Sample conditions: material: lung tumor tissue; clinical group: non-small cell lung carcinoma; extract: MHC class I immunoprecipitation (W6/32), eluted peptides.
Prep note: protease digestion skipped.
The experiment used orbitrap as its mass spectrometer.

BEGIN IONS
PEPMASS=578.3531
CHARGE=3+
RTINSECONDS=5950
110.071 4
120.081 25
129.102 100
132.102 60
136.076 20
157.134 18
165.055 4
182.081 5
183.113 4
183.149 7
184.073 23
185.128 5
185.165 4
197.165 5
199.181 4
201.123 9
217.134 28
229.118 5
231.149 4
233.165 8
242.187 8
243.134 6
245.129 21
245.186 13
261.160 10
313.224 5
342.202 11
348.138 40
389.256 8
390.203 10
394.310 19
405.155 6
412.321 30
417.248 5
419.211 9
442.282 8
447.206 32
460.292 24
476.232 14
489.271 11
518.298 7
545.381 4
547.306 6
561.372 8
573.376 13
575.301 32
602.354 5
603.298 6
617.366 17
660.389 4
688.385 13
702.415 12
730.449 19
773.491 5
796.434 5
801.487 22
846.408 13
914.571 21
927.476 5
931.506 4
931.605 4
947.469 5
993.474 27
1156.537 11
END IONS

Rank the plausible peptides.
AIKFLEVIKPFCVIL
Confidence: 0.99

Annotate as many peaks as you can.
132.102: y1 | 245.186: y2 | 185.128: b2 | 313.224: b3 | 460.292: b4 | 573.376: b5 | 702.415: b6 | 801.487: b7 | 914.571: b8 | 442.282: b4-H2O | 157.134: a2 | 545.381: a5 | 773.491: a7 | 342.202: int LEV | 348.138: int PFC | 389.256: int IKF | 390.203: int FLE | 447.206: int PFCV | 476.232: int KPFC | 489.271: int FLEV | 518.298: int KFLE | 120.081: F immonium

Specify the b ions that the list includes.
b2, b3, b4, b5, b6, b7 and b8.

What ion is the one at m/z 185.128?
mz=185.128; ion=b2; description=the first 2 residues (AI), charge 1+

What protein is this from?
Protein transport protein Sec61 subunit alpha isoform 1 (SEC61A1, P61619), residues 2 to 16.

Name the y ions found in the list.
y1 and y2.